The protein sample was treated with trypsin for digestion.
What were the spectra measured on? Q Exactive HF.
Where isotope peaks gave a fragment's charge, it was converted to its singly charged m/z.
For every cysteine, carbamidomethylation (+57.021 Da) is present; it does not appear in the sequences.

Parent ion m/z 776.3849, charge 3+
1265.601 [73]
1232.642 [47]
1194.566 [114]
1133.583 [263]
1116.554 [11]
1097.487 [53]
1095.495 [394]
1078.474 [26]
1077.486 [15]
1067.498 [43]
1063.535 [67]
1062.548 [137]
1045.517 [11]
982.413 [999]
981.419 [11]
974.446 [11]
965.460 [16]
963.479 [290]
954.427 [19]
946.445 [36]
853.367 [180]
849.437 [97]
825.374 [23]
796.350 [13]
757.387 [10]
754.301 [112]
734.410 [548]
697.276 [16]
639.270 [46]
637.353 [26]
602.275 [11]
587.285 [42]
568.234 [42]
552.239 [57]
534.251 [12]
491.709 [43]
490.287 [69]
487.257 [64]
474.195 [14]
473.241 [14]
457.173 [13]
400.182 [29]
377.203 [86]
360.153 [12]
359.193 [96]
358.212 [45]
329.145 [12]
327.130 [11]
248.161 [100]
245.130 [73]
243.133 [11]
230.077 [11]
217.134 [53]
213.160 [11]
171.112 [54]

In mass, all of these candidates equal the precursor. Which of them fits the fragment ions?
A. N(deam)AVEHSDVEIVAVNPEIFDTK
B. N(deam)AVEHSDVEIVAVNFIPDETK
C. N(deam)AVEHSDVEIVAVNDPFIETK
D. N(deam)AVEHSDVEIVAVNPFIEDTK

C
b and y ions matched in the spectrum: 15 for A, 16 for B, 19 for C and 15 for D.

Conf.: 95%
Fragment assignments:
171.112: int AV
213.160: int IV
217.134: int PF-CO
230.077: int ND
243.133: int EI
245.130: int PF
248.161: y2
327.130: int NDP
329.145: int VND
358.212: int PFI
359.193: y3-H2O
360.153: int DPF
377.203: y3
400.182: int AVND
473.241: y8-H2O(2+)
474.195: int NDPF
487.257: int PFIE
490.287: y4
491.709: b9(2+)
552.239: b5
637.353: y5
639.270: b6
734.410: y6
754.301: b7
825.374: a8
849.437: y7
853.367: b8
946.445: y8-NH3
963.479: y8
982.413: b9
1045.517: y9-NH3
1062.548: y9
1067.498: a10
1077.486: b10-H2O
1078.474: b10-NH3
1095.495: b10
1116.554: y10-NH3
1133.583: y10
1194.566: b11
1232.642: y11
1265.601: b12